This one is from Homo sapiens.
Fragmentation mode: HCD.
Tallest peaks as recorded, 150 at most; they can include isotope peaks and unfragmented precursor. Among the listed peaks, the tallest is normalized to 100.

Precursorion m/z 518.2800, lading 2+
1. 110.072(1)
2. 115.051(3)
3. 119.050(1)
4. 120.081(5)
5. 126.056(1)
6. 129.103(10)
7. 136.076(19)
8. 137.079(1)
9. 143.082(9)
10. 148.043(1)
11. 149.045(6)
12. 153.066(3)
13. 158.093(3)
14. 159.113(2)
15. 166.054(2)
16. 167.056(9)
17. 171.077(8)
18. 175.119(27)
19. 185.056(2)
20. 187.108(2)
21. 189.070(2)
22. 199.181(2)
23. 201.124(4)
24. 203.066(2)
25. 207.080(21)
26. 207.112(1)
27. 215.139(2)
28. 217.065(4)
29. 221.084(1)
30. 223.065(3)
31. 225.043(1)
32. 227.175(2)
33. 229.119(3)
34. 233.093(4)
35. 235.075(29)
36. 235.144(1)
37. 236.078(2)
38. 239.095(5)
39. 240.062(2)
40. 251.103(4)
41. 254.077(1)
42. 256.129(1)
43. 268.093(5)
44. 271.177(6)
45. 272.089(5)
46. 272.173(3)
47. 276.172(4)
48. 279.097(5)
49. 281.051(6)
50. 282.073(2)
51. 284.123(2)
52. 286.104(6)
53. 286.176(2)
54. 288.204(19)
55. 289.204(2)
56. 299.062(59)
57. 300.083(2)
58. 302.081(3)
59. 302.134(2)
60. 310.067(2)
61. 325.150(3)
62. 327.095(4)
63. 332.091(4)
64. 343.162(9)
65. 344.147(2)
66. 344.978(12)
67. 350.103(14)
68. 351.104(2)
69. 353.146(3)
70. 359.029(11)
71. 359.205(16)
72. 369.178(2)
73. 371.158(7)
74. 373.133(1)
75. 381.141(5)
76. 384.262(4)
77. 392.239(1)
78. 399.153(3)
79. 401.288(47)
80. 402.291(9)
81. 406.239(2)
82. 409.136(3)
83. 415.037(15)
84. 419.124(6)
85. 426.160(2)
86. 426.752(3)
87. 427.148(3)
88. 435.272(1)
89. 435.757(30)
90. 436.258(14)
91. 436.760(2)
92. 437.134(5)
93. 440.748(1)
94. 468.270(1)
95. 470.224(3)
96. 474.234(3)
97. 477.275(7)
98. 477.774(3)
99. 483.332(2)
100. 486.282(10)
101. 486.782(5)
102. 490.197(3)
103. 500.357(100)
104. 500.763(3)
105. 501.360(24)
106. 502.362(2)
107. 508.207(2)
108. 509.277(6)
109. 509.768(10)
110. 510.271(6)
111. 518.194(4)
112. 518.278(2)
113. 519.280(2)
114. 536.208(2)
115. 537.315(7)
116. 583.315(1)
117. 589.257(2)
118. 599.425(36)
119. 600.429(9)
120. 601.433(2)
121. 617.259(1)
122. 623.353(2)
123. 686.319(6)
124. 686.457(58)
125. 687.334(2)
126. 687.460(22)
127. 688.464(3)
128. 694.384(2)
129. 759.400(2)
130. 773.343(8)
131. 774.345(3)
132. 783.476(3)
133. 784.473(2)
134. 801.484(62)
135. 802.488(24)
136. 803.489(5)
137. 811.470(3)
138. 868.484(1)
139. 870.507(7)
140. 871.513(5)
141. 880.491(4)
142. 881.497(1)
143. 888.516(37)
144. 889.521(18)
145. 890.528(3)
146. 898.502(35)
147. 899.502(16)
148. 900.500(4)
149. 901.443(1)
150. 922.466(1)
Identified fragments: 175.119 y1 | 288.204 y2 | 401.288 y3 | 500.357 y4 | 599.425 y5 | 686.457 y6 | 801.484 y7 | 888.516 y8 | 235.075 b2 | 350.103 b3 | 437.134 b4 | 536.208 b5 | 158.093 y1-NH3 | 271.177 y2-NH3 | 384.262 y3-NH3 | 483.332 y4-NH3 | 783.476 y7-H2O | 392.239 y7-H2O++ | 870.507 y8-H2O | 435.757 y8-H2O++ | 171.077 b2-CH4SO | 217.065 b2-H2O | 286.104 b3-CH4SO | 332.091 b3-H2O | 373.133 b4-CH4SO | 419.124 b4-H2O | 617.259 b6-H2O | 207.080 a2 | 409.136 a4 | 508.207 a5 | 486.282 parent-CH4SO++ | 509.277 parent-H2O++ | 509.768 parent-NH3++ | 518.278 parent++ | 159.113 int SV-CO | 185.056 int SD-H2O | 187.108 int SV | 199.181 int LL-CO | 203.066 int SD | 227.175 int LL | 284.123 int DSV-H2O | 286.176 int SVV | 302.134 int DSV | 236.078 b2 iso1 | 289.204 y2 iso1 | 351.104 b3 iso1 | 402.291 y3 iso1 | 436.258 y8-H2O++ iso1 | 436.760 y8-H2O++ iso2 | 486.782 parent-CH4SO++ iso1 | 501.360 y4 iso1 | 502.362 y4 iso2 | 510.271 parent-NH3++ iso1 | 600.429 y5 iso1 | 601.433 y5 iso2 | 687.460 y6 iso1 | 688.464 y6 iso2 | 784.473 y7-H2O iso1 | 802.488 y7 iso1 | 803.489 y7 iso2 | 871.513 y8-H2O iso1 | 889.521 y8 iso1 | 890.528 y8 iso2
Call: M[Oxidation]SDSVVLLR (very strong)
PTMs: oxidation on M1 | Molecular formula: C43H78N12O15S | Theoretical neutral mass: 1034.5430 Da | Precursor error: +2.3 ppm | Bonds covered: 8 of 8 | Protein: Integrin alpha-9 (ITGA9, Q13797) | Residues whose order the peaks leave open: none